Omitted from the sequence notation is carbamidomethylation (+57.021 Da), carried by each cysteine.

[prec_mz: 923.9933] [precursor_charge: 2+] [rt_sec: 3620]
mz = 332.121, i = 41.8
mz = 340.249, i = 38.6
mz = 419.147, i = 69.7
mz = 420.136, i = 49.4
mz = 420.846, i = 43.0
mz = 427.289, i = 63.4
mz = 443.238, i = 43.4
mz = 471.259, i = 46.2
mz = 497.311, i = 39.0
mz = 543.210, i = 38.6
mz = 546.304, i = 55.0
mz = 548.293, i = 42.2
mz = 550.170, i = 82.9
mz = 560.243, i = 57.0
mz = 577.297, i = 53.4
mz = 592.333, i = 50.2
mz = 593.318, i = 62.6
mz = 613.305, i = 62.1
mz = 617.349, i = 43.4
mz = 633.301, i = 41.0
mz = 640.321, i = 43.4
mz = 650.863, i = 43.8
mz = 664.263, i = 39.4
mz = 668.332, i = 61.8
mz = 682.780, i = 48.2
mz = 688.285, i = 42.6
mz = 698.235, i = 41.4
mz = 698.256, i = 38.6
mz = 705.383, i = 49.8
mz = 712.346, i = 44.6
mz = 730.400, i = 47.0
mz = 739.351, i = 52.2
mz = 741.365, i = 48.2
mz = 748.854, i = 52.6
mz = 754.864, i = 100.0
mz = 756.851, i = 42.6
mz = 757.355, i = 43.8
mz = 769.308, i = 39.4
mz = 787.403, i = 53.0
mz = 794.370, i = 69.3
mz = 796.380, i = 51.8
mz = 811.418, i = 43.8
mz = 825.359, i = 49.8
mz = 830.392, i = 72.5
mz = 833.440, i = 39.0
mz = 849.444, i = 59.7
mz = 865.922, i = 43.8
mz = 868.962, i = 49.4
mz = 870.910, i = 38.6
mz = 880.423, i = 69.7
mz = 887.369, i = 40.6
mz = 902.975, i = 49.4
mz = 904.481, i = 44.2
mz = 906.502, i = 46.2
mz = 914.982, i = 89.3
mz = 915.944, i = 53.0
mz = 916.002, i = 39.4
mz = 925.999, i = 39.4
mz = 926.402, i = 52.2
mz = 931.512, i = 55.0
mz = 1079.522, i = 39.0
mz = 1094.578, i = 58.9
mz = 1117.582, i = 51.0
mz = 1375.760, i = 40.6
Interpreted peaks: 427.289 -> b(4) | 617.349 -> y(5) | 730.400 -> b(7) | 914.982 -> parent-H2O^2 | 931.512 -> y(8) | 1117.582 -> y(9)
ID: LLLSSSEWVQSETLVR
Estimated probability: 0.90
Modified residues: none
Calculated mass: 1845.9836 Da
Mass error: -6.3 ppm
Share of listed intensity explained: 11%
Bond coverage: 4 of 15
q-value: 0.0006
Order taken from the database: L1-S4, S5-E7, V9-S11, E12-R16

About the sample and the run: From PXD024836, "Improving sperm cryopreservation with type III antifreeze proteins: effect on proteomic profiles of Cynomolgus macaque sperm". Recorded for this sample: organism: Macaca fascicularis; material: sperm. Protease for the digest: trypsin. Instrument | timsTOF Pro.